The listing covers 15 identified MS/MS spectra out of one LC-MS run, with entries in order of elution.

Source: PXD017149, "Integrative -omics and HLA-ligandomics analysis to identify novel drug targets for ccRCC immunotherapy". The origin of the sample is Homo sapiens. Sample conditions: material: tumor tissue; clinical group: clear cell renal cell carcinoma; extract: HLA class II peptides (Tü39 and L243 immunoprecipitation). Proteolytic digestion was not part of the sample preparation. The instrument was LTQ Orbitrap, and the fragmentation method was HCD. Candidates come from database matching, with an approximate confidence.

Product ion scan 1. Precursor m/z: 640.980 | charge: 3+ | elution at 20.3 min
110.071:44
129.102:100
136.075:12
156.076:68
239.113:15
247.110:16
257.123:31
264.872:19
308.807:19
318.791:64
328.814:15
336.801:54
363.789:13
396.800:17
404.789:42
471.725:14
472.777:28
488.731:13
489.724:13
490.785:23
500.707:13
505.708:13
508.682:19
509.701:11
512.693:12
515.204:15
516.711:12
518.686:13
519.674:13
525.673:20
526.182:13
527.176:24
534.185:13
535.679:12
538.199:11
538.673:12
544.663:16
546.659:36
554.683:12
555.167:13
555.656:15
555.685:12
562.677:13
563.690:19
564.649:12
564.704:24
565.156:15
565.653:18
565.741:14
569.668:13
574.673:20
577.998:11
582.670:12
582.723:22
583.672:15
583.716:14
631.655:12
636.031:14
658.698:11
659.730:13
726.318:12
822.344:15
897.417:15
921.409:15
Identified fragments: [(156.08, "y1+ +H"), (257.12, "y2+ +T"), (822.34, "y7+"), (921.41, "y8+ +V"), (239.11, "y2-H2O+"), (110.07, "immonium H"), (136.08, "immonium Y")]
Possible sequences:
- KADYEKHKVYACEVTH 90%

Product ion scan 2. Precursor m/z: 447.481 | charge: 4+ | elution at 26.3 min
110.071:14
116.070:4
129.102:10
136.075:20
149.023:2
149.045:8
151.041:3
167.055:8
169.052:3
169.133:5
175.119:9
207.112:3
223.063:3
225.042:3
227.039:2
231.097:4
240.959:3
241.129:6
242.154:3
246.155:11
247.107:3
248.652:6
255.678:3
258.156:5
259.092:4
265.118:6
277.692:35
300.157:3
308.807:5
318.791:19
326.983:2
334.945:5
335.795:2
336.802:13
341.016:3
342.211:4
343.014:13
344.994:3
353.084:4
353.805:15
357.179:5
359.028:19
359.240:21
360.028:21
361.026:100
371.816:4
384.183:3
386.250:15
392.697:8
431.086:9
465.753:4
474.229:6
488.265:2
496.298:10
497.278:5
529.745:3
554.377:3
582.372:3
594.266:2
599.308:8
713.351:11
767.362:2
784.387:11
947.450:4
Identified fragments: [(175.12, "y1+ +R"), (246.16, "y2+ +A"), (359.24, "y3+ +L"), (496.30, "y4+ +H"), (248.65, "y4++"), (599.31, "y5+ +C"), (300.16, "y5++"), (713.35, "y6+ +N"), (357.18, "y6++"), (784.39, "y7+ +A"), (392.70, "y7++"), (947.45, "y8+ +Y"), (474.23, "y8++"), (258.16, "b2+ +TR"), (386.25, "b3+ +K"), (242.15, "b4++ +P"), (582.37, "b5+ +V"), (342.21, "y3-NH3+"), (767.36, "y7-NH3+"), (384.18, "y7-NH3++"), (529.75, "y9-H2O++"), (594.27, "y10-H2O++"), (241.13, "b2-NH3+"), (554.38, "a5+"), (110.07, "immonium H"), (136.08, "immonium Y")]
Possible sequences:
- TRKPVEEYANCHLAR 99%

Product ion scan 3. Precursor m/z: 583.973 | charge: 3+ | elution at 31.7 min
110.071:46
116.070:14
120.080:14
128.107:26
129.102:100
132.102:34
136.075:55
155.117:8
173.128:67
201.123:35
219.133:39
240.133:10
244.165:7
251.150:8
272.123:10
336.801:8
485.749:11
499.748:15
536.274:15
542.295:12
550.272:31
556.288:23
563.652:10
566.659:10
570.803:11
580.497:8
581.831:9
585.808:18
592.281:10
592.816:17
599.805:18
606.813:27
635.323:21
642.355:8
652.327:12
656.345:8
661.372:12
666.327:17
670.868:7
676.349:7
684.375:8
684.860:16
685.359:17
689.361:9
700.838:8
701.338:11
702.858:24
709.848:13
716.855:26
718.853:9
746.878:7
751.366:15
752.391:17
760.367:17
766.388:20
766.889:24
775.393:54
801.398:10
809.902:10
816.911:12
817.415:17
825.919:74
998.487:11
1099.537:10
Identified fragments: [(132.10, "y1+ +L"), (219.13, "y2+ +S"), (689.36, "y6+"), (746.88, "y13++"), (775.39, "y14++ +G"), (825.92, "y15++ +T"), (201.12, "b2+ +VT"), (599.81, "b11++"), (656.35, "b12++ +L"), (684.86, "b13++ +G"), (766.39, "b14++ +Y"), (809.90, "b15++ +S"), (766.89, "y14-NH3++"), (816.91, "y15-H2O++"), (240.13, "b3-H2O+"), (676.35, "b13-NH3++"), (801.40, "b15-NH3++"), (173.13, "a2+"), (251.15, "internal HL"), (110.07, "immonium H"), (136.08, "immonium Y"), (685.36, "b13++ iso1"), (817.42, "y15-H2O++ iso1")]
Possible sequences:
- VTGNYRKGNAHLGYSL 99%

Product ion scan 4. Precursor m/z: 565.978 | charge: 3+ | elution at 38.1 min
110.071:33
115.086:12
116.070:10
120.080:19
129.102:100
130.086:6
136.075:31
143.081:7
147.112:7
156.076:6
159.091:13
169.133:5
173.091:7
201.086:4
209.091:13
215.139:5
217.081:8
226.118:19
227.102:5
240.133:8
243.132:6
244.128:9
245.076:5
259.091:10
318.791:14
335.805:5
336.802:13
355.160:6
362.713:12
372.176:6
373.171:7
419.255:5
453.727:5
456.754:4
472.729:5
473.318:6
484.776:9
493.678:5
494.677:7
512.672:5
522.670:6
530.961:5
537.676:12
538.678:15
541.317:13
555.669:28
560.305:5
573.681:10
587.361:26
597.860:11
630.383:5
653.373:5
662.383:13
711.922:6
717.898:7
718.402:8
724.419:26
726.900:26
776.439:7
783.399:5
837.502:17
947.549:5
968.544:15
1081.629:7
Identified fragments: [(473.32, "y4+"), (587.36, "y5+ +N"), (724.42, "y6+ +H"), (362.71, "y6++"), (837.50, "y7+ +L"), (419.26, "y7++"), (968.54, "y8+ +M"), (484.78, "y8++"), (1081.63, "y9+ +L"), (541.32, "y9++"), (597.86, "y10++ +I"), (662.38, "y11++ +E"), (726.90, "y12++ +E"), (244.13, "b2+ +DK"), (373.17, "b3+ +E"), (653.37, "y11-H2O++"), (717.90, "y12-H2O++"), (226.12, "b2-H2O+"), (227.10, "b2-NH3+"), (355.16, "b3-H2O+"), (560.31, "p-NH3+++"), (372.18, "internal EEI"), (110.07, "immonium H"), (718.40, "y12-H2O++ iso1")]
Possible sequences:
- DKEEILMLHNKLRG 99%

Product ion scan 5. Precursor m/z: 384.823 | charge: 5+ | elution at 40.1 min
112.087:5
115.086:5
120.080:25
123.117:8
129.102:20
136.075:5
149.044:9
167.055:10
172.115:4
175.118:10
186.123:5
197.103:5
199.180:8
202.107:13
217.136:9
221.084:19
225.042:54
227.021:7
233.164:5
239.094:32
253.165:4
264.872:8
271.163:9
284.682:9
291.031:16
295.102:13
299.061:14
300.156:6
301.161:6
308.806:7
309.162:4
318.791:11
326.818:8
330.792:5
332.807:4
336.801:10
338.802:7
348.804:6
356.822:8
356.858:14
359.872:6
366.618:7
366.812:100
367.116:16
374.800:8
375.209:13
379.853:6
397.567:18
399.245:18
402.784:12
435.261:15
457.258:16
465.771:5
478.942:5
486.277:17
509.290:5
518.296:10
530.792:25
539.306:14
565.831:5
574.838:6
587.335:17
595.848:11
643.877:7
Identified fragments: [(175.12, "y1+ +R"), (465.77, "y7++"), (595.85, "y9++ +LF"), (397.57, "y9+++"), (435.26, "y10+++ +L"), (478.94, "y11+++ +M"), (301.16, "b3+ +SGR"), (486.28, "b5+ +GK"), (309.16, "b6++ +M"), (457.26, "y3-NH3+"), (587.34, "y9-NH3++"), (643.88, "y10-NH3++"), (300.16, "b6-H2O++"), (399.25, "internal GRGK"), (112.09, "immonium R-NH3"), (120.08, "immonium F")]
Possible sequences:
- SGRGKMLLFSGRRLWR 90%

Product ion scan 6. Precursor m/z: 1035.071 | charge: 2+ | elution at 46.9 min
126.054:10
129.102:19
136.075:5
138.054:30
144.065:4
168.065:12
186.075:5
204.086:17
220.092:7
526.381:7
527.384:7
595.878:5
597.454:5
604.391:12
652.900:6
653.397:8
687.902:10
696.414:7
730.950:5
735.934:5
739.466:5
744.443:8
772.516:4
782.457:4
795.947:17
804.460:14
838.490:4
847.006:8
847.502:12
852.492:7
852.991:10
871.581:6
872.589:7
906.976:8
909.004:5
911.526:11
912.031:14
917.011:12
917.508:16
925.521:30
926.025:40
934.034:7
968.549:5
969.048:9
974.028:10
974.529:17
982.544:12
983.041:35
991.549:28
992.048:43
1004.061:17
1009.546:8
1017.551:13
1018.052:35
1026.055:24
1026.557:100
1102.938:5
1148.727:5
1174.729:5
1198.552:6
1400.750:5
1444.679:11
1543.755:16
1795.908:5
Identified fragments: [(220.09, "y2+ +NS"), (1198.55, "y10+"), (1444.68, "y12+ +FV"), (1543.76, "y13+ +V"), (906.98, "y15++ +LR"), (526.38, "b4+"), (772.52, "b6+ +VF"), (871.58, "b7+ +V"), (595.88, "b9++ +YR"), (652.90, "b10++ +N"), (696.41, "b11++ +S"), (804.46, "b13++ +LC"), (925.52, "b15++ +IE"), (982.54, "b16++ +N"), (1795.91, "y15-NH3+"), (687.90, "b11-NH3++"), (744.44, "b12-NH3++"), (795.95, "b13-NH3++"), (852.49, "b14-NH3++"), (917.01, "b15-NH3++"), (974.03, "b16-NH3++"), (1026.06, "p-H2O++"), (1026.56, "p-NH3++"), (136.08, "immonium Y"), (653.40, "b10++ iso1"), (852.99, "b14-NH3++ iso1"), (917.51, "b15-NH3++ iso1"), (926.03, "b15++ iso1"), (974.53, "b16-NH3++ iso1")]
Possible sequences:
- KKLRVFVYRNSLCIENS 99%

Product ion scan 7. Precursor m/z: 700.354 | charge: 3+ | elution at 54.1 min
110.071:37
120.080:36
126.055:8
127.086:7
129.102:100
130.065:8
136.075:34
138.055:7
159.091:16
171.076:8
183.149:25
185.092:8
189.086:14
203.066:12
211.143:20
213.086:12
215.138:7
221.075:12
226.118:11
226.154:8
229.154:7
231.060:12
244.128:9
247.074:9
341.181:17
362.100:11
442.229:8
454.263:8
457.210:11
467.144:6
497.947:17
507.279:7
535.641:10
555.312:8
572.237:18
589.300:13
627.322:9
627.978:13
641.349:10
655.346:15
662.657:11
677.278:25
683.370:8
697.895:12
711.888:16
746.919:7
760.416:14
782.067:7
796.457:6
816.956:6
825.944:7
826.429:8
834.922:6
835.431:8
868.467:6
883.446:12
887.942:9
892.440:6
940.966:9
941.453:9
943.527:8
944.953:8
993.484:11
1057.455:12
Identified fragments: [(221.08, "y2+ +DS"), (467.14, "y4+ +MD"), (677.28, "y6+ +PL"), (1057.46, "y9+ +KDH"), (944.95, "y16++"), (993.48, "y17++ +P"), (662.66, "y17+++"), (211.14, "b2+ +LP"), (454.26, "b4+ +DK"), (555.31, "b5+ +T"), (796.46, "b7+ +LQ"), (943.53, "b8+ +F"), (711.89, "b12++"), (760.42, "b13++ +P"), (816.96, "b14++ +L"), (203.07, "y2-H2O+"), (183.15, "a2+"), (341.18, "internal PDK"), (362.10, "internal MDD"), (442.23, "internal PDKT"), (457.21, "internal PLMD"), (572.24, "internal PLMDD"), (683.37, "internal PDKTLQ"), (110.07, "immonium H"), (120.08, "immonium F")]
Possible sequences:
- LPDKTLQFVKDHPLMDDS 99%

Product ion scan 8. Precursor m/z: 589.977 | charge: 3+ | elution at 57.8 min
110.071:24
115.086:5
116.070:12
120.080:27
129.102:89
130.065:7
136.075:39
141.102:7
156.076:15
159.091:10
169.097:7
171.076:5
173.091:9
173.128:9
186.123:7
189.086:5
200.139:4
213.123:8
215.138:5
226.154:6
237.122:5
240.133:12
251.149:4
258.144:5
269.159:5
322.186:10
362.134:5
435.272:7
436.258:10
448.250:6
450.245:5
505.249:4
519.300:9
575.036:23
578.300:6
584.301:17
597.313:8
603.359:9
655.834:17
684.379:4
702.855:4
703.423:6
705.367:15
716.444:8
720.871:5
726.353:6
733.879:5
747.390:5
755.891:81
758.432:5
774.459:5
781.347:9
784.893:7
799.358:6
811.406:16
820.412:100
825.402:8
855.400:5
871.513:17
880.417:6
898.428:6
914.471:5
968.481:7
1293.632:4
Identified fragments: [(237.12, "y2+ +FA"), (450.25, "y4+ +GR"), (597.31, "y5+ +F"), (726.35, "y6+ +E"), (855.40, "y7+ +E"), (968.48, "y8+ +L"), (655.83, "y10++ +WR"), (705.37, "y11++ +V"), (755.89, "y12++ +T"), (820.41, "y13++ +E"), (258.14, "b2+ +KE"), (1293.63, "y10-NH3+"), (811.41, "y13-H2O++"), (240.13, "b2-H2O+"), (584.30, "p-NH3+++"), (120.08, "immonium F"), (159.09, "immonium W")]
Possible sequences:
- KETVWRLEEFGRFA 99%

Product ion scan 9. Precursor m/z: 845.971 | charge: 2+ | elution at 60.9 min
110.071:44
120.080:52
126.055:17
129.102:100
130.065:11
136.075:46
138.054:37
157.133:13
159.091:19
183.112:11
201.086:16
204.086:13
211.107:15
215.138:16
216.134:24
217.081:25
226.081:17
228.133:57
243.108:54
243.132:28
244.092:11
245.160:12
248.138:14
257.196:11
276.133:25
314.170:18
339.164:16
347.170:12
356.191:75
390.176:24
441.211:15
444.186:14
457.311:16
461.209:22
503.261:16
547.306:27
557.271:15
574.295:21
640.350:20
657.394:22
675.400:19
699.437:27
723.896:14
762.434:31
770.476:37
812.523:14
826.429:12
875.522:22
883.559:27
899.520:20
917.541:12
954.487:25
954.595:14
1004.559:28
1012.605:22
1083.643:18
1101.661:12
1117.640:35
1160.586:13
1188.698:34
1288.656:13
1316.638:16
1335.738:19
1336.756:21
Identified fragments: [(547.31, "y5+"), (675.40, "y6+ +K"), (762.43, "y7+ +S"), (875.52, "y8+ +L"), (1004.56, "y9+ +E"), (1117.64, "y10+ +L"), (1335.74, "y12+ +FA"), (228.13, "b2+ +IN"), (356.19, "b3+ +Q"), (503.26, "b4+ +F"), (574.30, "b5+ +A"), (217.08, "y2-H2O+"), (657.39, "y6-H2O+"), (723.90, "y13-NH3++"), (211.11, "b2-NH3+"), (339.16, "b3-NH3+"), (557.27, "b5-NH3+"), (314.17, "internal ALE"), (347.17, "internal QFA"), (390.18, "internal NQF"), (457.31, "internal LSKK"), (461.21, "internal NQFA"), (120.08, "immonium F")]
Possible sequences:
- INQFALELSKKLAES 99%
Probable co-eluting peptide: GNRIAQWQSFQLEGG (2+), giving b6+ 640.35, b7+ 826.43, b8+ 954.49, b11+ 1316.64

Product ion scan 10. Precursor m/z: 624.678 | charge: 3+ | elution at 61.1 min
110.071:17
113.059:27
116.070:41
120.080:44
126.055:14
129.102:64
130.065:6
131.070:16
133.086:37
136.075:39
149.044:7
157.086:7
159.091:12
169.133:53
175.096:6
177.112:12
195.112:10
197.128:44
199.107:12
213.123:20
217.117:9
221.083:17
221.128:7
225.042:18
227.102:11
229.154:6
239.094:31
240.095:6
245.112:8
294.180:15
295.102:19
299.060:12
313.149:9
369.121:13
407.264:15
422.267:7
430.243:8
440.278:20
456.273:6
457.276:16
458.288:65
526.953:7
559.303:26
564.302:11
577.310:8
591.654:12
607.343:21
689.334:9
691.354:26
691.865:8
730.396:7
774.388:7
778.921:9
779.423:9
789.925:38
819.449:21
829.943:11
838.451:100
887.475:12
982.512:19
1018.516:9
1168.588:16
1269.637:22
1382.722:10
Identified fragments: [(577.31, "y5+"), (691.35, "y6+ +N"), (819.45, "y7+ +K"), (982.51, "y8+ +Y"), (1168.59, "y9+ +W"), (1269.64, "y10+ +T"), (1382.72, "y11+ +I"), (691.87, "y11++"), (789.93, "y13++ +PV"), (526.95, "y13+++"), (838.45, "y14++ +P"), (591.65, "y15+++ +P"), (197.13, "b2+ +VP"), (294.18, "b3+ +P"), (559.30, "y5-H2O+"), (829.94, "y14-NH3++"), (169.13, "a2+"), (407.26, "internal PPVI"), (136.08, "immonium Y"), (159.09, "immonium W")]
Possible sequences:
- VPPPVITWYKNGRMIT 99%

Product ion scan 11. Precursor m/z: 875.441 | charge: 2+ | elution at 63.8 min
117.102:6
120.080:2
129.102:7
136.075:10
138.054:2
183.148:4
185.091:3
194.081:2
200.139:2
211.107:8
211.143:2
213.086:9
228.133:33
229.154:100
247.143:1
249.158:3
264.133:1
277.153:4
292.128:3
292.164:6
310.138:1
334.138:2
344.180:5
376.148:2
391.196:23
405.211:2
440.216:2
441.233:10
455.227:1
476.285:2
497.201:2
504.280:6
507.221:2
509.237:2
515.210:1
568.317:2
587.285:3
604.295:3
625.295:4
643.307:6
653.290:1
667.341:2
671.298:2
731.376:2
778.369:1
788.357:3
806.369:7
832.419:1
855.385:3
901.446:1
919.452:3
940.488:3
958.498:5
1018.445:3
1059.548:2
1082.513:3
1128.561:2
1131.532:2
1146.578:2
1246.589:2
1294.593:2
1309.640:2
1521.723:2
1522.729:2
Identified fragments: [(229.15, "y2+ +PI"), (344.18, "y3+ +D"), (441.23, "y4+ +P"), (604.30, "y5+ +Y"), (1246.59, "y10+"), (1522.73, "y12+ +YI"), (228.13, "b2+ +VQ"), (391.20, "b3+ +Y"), (504.28, "b4+ +I"), (667.34, "b5+ +Y"), (958.50, "b7+ +KY"), (1059.55, "b8+ +T"), (1146.58, "b9+ +S"), (1309.64, "b10+ +Y"), (1521.72, "b12+ +PD"), (211.14, "y2-H2O+"), (211.11, "b2-NH3+"), (940.49, "b7-H2O+"), (1128.56, "b9-H2O+"), (200.14, "a2+"), (476.29, "a4+"), (185.09, "internal PD-CO"), (213.09, "internal PD"), (249.16, "internal YI-CO"), (264.13, "internal QY-CO"), (277.15, "internal YI"), (292.13, "internal QY"), (292.16, "internal YK"), (310.14, "internal PDP"), (376.15, "internal YPD"), (405.21, "internal QYI"), (440.22, "internal YIY"), (455.23, "internal YKY"), (515.21, "internal YTSY"), (136.08, "immonium Y")]
Possible sequences:
- VQYIYKYTSYPDPI 99%

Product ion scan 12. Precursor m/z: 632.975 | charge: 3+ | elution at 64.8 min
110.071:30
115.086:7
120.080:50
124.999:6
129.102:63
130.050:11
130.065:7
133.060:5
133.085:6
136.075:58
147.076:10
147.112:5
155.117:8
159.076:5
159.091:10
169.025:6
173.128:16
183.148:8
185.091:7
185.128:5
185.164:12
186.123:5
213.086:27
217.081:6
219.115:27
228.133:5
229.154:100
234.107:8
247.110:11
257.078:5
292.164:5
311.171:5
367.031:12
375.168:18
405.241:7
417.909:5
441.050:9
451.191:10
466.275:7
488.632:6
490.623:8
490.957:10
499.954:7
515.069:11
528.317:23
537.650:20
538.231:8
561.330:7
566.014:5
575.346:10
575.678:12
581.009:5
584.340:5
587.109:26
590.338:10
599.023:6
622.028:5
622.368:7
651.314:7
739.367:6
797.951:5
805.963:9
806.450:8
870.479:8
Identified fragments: [(229.15, "y2+ +PI"), (247.11, "b2+ +M[+15.9949]V"), (375.17, "b3+ +Q"), (538.23, "b4+ +Y"), (651.31, "b5+ +I"), (311.17, "b3-CH4SO+"), (219.12, "a2+"), (136.08, "immonium Y")]
Possible sequences:
- M[+15.9949]VQYIYKYTSYPDPI 90%

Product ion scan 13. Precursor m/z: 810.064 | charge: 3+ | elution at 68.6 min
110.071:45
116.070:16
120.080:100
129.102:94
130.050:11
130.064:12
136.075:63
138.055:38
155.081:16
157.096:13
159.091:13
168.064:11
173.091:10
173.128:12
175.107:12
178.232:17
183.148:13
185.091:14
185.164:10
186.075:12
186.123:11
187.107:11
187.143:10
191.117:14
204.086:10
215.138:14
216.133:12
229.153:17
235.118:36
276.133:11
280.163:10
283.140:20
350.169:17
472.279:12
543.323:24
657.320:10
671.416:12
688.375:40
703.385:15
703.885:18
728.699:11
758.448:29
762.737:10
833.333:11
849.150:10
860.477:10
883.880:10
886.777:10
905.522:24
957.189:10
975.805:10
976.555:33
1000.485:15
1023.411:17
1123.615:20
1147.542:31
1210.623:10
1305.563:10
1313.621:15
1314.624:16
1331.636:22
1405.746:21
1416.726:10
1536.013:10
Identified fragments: [(472.28, "y4+"), (543.32, "y5+ +A"), (671.42, "y6+ +K"), (758.45, "y7+ +S"), (905.52, "y8+ +F"), (976.56, "y9+ +A"), (1123.62, "y10+ +F"), (1405.75, "y13+ +PGQ"), (703.39, "y13++"), (728.70, "y19+++"), (1023.41, "b8+"), (1305.56, "b11+ +PGQ"), (283.14, "internal PGQ"), (110.07, "immonium H"), (120.08, "immonium F"), (136.08, "immonium Y"), (703.89, "y13++ iso1")]
Possible sequences:
- EDPHSFYFPGQFAFSKALPRS 90%

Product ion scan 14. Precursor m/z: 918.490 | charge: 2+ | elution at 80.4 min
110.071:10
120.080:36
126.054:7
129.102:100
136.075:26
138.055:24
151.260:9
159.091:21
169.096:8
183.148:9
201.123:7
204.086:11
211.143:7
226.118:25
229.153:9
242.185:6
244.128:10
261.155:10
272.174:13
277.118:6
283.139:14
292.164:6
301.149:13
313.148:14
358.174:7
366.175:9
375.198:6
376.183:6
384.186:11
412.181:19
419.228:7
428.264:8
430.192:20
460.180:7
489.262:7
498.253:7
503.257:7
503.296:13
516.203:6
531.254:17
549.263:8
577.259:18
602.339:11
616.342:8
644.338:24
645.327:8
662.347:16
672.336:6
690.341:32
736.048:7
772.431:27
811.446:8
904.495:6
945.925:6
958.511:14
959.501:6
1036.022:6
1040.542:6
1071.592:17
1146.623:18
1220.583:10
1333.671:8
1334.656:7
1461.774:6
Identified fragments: [(375.20, "y3+ +WLG"), (503.30, "y4+ +K"), (1146.62, "y10+"), (301.15, "b3+ +GDK"), (430.19, "b4+ +E"), (577.26, "b5+ +F"), (690.34, "b6+ +L"), (1220.58, "b11+"), (1333.67, "b12+ +L"), (1461.77, "b13+ +K"), (904.50, "y8-NH3+"), (283.14, "b3-H2O+"), (412.18, "b4-H2O+"), (672.34, "b6-H2O+"), (549.26, "a5+"), (662.35, "a6+"), (313.15, "internal PQS"), (384.19, "internal PQSA"), (419.23, "internal SAFL"), (428.26, "internal LKW"), (531.25, "internal PQSAF"), (644.34, "internal PQSAFL"), (120.08, "immonium F"), (159.09, "immonium W")]
Possible sequences:
- GDKEFLPQSAFLKWLG 90%

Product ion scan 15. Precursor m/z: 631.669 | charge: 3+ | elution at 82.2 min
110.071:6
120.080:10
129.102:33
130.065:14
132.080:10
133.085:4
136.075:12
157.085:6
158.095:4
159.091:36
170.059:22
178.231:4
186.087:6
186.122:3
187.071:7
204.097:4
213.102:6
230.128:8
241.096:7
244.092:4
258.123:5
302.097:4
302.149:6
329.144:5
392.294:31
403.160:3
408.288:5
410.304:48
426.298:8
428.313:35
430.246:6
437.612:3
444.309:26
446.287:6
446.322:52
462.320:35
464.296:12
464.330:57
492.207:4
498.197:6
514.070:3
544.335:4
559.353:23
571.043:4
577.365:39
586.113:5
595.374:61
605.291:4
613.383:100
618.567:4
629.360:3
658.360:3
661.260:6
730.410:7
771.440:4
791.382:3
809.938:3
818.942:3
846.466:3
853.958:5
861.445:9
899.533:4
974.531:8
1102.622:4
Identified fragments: [(204.10, "y2+ +QG"), (730.41, "y7+"), (861.45, "y8+ +M"), (974.53, "y9+ +I"), (1102.62, "y10+ +K"), (853.96, "y15++"), (258.12, "b2+ +WA"), (186.09, "y2-H2O+"), (187.07, "y2-NH3+"), (302.10, "y3-NH3+"), (498.20, "b4-NH3+"), (661.26, "b5-NH3+"), (230.13, "a2+"), (136.08, "immonium Y"), (159.09, "immonium W")]
Possible sequences:
- WAEQYLKIMGKILDQG 90%